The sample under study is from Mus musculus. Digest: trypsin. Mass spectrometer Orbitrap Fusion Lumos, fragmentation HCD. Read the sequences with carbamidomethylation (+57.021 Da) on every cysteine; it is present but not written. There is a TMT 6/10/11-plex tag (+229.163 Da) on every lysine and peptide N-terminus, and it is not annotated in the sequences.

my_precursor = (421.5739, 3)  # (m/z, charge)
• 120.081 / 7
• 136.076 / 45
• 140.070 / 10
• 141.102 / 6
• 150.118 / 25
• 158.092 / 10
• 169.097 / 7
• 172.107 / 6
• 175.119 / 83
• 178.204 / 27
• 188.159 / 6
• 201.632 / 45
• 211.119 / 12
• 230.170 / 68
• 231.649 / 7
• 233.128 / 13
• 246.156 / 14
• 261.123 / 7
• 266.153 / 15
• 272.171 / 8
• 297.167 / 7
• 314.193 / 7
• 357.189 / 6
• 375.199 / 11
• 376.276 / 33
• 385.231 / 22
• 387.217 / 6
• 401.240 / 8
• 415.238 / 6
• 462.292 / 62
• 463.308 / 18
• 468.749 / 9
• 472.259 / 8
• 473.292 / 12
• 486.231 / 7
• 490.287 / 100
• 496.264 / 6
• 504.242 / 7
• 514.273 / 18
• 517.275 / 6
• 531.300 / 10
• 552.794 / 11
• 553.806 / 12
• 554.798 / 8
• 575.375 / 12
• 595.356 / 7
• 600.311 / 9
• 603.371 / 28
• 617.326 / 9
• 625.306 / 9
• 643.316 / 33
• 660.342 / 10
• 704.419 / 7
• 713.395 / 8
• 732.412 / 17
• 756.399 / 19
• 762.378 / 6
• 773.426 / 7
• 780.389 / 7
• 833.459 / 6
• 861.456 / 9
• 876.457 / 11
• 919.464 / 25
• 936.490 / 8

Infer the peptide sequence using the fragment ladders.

Precursor m/z 421.5739 at 3+ works out to 1261.700 Da neutral mass.

Reading from the C-terminal end, the y series starts at water plus a proton (19.018):
y1 175.119: +156.101 = R
y? 531.300: +356.181 = unidentified residues
y? 660.342: +129.042 = E
y? 773.426: +113.084 = L/I
y? 936.490: +163.064 = Y
Last y ion to whole peptide (MH+): 326.22 = P with the terminal +229.16

From the N-terminus, the b series, with one proton (1.007) as its origin:
b2 490.287: +489.280 = tentatively L/I + M(+15.99), or P + Y, after taking off the terminal +229.16, order unknown
b3 603.371: +113.084 = L/I
b4 732.412: +129.041 = E
b5 861.456: +129.044 = E
Remainder from the last b ion to MH+ minus water: 383.24 = unidentified residues

From b 861.456, y 175.119 and the neutral mass: 227.14 = tentatively A + R, or L/I + N, or Q + V, order unknown

Partial sequence: PYLEE[227.14]R. L stands for leucine or isoleucine, which have the same mass.

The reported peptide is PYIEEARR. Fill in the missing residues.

- AR: calculated 227.138, observed 227.14
Whole peptide: calculated 1261.698 Da, measured 1261.700.

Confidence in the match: 99%
Peaks accounted for:
136.076 imm Y
158.092 y1-17
175.119 y1
201.632 y3^2
230.170 cleaved tag
266.153 y4^2
314.193 y2-17
357.189 internal-EAR
385.231 y3-17
387.217 y6^2
462.292 a2
468.749 y7^2
486.231 internal-EEAR
490.287 b2
514.273 y4-17
531.300 y4
575.375 a3
603.371 b3
643.316 y5-17
660.342 y5
704.419 a4
732.412 b4
756.399 y6-17
773.426 y6
833.459 a5
861.456 b5
919.464 y7-17
936.490 y7